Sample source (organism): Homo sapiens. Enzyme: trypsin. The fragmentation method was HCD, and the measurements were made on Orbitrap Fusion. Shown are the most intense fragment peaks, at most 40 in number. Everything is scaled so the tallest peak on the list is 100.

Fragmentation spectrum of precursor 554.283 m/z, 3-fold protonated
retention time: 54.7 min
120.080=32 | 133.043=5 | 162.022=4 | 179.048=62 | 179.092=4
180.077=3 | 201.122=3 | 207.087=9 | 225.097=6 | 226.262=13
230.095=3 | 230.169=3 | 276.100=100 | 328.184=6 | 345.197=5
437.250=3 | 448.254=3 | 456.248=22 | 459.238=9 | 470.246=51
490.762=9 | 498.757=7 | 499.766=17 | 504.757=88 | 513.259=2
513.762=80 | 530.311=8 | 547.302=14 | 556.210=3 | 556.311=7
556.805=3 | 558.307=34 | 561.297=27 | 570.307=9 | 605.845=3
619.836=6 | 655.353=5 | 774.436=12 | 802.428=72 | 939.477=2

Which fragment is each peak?
  179.048 y1+
  276.100 y2+
  345.197 b1+
  459.238 b2+
  558.307 b3+
  655.353 b4+
  802.428 b5+
  939.477 b6+
  470.246 b6++
  513.762 b7++
  570.307 b8++
  619.836 b9++
  504.757 b7-H2O++
  561.297 b8-H2O++
  530.311 a3+
  774.436 a5+
  201.122 internal SL
  207.087 internal HS-H2O
  225.097 internal HS
  437.250 internal HSLV
  120.080 immonium F
  133.043 immonium C(cam)
  230.169 cleaved tag

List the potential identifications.
[TMT6plex]-DNVPFHSLVFPC[Carbamidomethyl] (0.99)

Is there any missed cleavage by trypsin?
There are none.

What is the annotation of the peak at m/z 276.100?
The signal at m/z 276.100 corresponds to y2+, namely the last 2 residues (PC), charge 1+.

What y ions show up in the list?
y1 and y2.

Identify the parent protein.
Methionine--tRNA ligase, cytoplasmic (MARS1, P56192), residues 555 to 566.